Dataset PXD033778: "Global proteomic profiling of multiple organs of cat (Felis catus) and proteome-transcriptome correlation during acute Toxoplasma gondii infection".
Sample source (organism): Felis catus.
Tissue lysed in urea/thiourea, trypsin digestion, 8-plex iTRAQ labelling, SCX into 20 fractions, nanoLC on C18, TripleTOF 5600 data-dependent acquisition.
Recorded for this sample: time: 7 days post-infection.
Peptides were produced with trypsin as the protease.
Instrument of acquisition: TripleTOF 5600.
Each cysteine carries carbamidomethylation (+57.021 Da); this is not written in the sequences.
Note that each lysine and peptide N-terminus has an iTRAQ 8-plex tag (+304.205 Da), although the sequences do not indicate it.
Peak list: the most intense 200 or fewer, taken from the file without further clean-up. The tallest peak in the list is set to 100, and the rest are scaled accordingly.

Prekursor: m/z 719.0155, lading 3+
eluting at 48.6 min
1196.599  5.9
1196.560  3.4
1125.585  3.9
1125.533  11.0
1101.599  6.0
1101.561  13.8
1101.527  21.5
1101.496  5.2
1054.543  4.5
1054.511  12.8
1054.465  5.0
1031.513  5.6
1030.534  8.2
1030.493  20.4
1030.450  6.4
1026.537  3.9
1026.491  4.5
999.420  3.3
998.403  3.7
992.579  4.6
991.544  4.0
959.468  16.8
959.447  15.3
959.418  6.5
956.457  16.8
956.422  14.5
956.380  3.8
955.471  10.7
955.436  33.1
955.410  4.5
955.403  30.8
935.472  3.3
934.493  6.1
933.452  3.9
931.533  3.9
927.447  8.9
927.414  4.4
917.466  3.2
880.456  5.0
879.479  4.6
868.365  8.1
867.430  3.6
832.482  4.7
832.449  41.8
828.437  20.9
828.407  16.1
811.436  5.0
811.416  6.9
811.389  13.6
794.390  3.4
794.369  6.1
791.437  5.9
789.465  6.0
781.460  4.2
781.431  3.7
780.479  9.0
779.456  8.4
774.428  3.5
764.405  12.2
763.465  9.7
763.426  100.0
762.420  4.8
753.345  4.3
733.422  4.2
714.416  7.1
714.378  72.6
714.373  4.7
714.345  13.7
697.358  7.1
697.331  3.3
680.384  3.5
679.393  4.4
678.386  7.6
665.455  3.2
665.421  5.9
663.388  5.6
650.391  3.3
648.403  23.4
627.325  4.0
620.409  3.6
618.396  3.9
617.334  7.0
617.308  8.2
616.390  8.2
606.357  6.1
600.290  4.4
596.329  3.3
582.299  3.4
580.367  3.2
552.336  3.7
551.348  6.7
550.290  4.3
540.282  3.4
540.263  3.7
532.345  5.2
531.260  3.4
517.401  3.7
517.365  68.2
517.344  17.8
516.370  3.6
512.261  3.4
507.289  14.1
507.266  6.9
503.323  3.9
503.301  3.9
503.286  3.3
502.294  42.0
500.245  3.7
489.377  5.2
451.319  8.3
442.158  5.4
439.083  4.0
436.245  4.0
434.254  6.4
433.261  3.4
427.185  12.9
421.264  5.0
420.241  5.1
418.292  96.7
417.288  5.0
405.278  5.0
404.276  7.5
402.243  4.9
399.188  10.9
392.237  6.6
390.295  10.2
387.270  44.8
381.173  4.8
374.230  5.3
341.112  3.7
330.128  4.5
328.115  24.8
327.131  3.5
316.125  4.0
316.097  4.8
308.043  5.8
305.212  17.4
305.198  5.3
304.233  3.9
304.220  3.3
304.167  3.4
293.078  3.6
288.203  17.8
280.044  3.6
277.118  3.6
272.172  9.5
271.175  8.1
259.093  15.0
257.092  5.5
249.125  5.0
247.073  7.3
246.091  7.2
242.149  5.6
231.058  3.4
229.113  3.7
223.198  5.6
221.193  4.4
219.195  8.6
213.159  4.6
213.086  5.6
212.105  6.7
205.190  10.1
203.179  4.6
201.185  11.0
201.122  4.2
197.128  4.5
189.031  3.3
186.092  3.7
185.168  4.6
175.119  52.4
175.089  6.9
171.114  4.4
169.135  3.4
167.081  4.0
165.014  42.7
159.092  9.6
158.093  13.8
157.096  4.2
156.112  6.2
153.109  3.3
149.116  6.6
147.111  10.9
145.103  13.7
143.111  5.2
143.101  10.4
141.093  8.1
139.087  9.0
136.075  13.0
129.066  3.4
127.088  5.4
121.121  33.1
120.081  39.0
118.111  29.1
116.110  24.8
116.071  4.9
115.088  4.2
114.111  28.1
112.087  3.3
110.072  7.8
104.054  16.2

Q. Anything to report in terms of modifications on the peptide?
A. Yes, it carries oxidation on M3 and oxidation on M9.

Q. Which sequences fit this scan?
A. LVM(ox)DCVAAM(ox)NPDDVLR [near certain, 99%]

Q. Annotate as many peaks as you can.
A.
b1	418.292
y6	714.378
b2	517.365
y1	175.119
y3	387.270
y4	502.294
reporter ion	121.121
reporter ion	118.111
reporter ion	114.111
int. PDD	328.115
reporter ion	116.110
y2	288.203
cleaved tag	305.212
imm(M)	104.054
y1-17	158.093
y7-17	811.389
int. PDDV	427.185
y2-17	271.175
y6-17	697.358
int. VAA	242.149
int. NPDD	442.158
int. DDV	330.128
y4+i	503.301
int. PDDVL	540.263
int. NPD	327.131
imm(R-17)	112.087

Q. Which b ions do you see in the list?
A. b1 and b2.

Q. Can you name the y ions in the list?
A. y1, y2, y3, y4 and y6.

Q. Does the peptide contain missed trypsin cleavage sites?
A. No.

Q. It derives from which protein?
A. 3'(2'),5'-bisphosphate nucleotidase 1 (BPNT1, M3XEI7), residues 217 to 232.